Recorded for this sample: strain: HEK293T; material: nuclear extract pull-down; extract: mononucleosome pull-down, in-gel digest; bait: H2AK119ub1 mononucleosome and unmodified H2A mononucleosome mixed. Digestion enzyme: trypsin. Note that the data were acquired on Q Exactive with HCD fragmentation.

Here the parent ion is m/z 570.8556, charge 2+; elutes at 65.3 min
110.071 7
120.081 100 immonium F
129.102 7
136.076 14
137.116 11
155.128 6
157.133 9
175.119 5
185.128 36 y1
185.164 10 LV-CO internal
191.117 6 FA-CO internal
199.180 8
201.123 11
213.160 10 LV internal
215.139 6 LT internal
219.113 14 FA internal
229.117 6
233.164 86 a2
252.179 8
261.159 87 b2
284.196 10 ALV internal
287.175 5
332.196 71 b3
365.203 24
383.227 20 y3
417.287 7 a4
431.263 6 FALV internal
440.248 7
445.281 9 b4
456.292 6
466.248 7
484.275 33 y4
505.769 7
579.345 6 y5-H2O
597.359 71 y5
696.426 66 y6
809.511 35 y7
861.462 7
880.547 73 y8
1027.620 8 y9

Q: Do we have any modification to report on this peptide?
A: Yes, the peptide carries a heavy SILAC label on R10.

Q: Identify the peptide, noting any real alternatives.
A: LFALVLTPTR(+10) (99%)

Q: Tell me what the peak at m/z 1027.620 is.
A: The signal at m/z 1027.620 is annotated y9: the last 9 residues (FALVLTPTR), charge 1+.

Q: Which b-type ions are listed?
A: b2, b3 and b4.

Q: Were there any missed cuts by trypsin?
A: Count: 0.